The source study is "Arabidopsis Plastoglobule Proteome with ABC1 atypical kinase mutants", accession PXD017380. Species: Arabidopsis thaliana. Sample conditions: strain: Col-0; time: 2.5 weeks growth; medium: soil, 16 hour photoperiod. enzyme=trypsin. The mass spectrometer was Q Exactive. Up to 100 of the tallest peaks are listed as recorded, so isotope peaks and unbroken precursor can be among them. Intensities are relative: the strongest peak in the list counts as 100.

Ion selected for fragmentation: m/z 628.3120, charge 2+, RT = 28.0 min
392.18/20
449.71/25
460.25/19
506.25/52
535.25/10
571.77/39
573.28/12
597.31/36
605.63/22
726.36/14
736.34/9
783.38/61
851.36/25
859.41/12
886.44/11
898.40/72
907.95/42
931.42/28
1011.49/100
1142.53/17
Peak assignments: y8^2+ = 449.71 | y4 = 460.25 | y9^2+ = 506.25 | y10^2+ = 571.77 | y5 = 597.31 | y6 = 726.36 | y7 = 783.38 | y8 = 898.40 | y9 = 1011.49 | y10 = 1142.53
Leading candidate: IMLDGEHGIDR
Posterior probability: 0.99
Close rivals: none close
Molecular formula: C52H86N16O18S; Theoretical neutral mass: 1254.6027 Da; Explained intensity: 69%; Bond coverage: 7 of 10; Precursor neutral mass: 1254.609 Da; Residues whose order the peaks leave open: G8-R11